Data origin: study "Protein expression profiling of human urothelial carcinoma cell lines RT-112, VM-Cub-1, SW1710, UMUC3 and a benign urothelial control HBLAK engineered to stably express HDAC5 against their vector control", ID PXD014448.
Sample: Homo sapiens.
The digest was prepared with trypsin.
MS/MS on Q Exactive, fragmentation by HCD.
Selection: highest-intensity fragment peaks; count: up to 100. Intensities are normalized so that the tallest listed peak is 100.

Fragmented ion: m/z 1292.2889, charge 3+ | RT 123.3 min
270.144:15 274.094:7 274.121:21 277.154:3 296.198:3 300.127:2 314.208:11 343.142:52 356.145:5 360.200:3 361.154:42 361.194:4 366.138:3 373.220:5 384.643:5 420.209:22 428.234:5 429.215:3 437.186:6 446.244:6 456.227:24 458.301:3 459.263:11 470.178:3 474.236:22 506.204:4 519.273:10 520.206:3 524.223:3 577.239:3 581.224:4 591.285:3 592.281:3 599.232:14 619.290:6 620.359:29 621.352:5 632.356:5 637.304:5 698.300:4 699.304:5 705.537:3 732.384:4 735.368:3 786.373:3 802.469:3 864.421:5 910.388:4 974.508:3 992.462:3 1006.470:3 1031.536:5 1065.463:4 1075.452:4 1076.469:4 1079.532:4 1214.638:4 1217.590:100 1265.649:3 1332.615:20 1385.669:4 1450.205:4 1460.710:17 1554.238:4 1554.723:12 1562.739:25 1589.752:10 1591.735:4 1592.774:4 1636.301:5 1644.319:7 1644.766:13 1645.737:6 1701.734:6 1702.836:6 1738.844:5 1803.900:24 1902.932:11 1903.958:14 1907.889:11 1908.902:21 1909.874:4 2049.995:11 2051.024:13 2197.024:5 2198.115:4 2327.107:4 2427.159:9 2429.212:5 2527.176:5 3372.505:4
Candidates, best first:
1) LC[Carbamidomethyl]SIIYPEEN[Deamidated]EVTEFFVTLEKDPQQEDFLQGR, 60%
2) LC[Carbamidomethyl]SIIYPEENEVTEFFVTLEKDPQQEDFLQGR as its M+1 isotope, 20%
The 1 Da shift has two readings: isotope or deamidation.
Taxon: Homo sapiens
Precursor neutral mass: 3873.845 Da
Fragment annotation (top candidate): {"274.121": "b2", "277.154": "internal IY", "296.198": "internal SII-18", "314.208": "internal SII", "343.142": "b3-18", "356.145": "internal PEE", "360.200": "y3", "361.154": "b3", "446.244": "a4", "456.227": "b4-18", "474.236": "b4", "520.206": "internal QEDF", "620.359": "y5", "732.384": "b6-18", "735.368": "y6", "786.373": "y13-18^2+", "864.421": "y7", "992.462": "y8", "1217.590": "y10", "1332.615": "y11", "1385.669": "y23^2+", "1450.205": "y24^2+", "1460.710": "y12", "1554.238": "y26-18^2+", "1554.723": "y26-17^2+", "1589.752": "y13", "1644.766": "y27^2+", "1702.836": "y14", "1803.900": "y15", "1902.932": "y16", "2049.995": "y17", "2427.159": "y20"}